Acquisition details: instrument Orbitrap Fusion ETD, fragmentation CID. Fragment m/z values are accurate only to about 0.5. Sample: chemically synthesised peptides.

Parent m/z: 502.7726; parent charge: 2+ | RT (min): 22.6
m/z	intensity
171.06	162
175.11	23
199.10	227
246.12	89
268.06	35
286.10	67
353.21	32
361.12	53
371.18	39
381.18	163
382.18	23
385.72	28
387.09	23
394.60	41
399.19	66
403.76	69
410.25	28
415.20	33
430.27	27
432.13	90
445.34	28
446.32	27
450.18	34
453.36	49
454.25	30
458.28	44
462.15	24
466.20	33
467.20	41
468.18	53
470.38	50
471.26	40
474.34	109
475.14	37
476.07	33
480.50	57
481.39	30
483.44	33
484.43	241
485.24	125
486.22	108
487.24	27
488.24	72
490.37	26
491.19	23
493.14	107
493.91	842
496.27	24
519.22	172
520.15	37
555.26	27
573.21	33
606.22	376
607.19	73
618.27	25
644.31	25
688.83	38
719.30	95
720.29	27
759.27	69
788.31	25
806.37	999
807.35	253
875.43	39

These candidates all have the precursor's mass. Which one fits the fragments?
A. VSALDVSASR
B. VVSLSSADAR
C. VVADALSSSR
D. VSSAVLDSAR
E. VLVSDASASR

Answer: B
Matched b and y fragment ions: 5 for A, 17 for B, 5 for C, 4 for D and 6 for E.

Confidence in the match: 0.99
Peak annotations:
a2	171.06
y1	175.11
b2	199.10
y2	246.12
b3-H2O	268.06
b3	286.10
y3	361.12
a4	371.18
b4-H2O	381.18
b4	399.19
y4-NH3	415.20
y4	432.13
a5	458.28
b5-H2O	468.18
prec-H2O^2	493.91
y5	519.22
y5 M+1	520.15
b6-H2O	555.26
b6	573.21
y6	606.22
y6 M+1	607.19
b7	644.31
y7	719.30
y7 M+1	720.29
b8	759.27
y8-H2O	788.31
y8	806.37
y8 M+1	807.35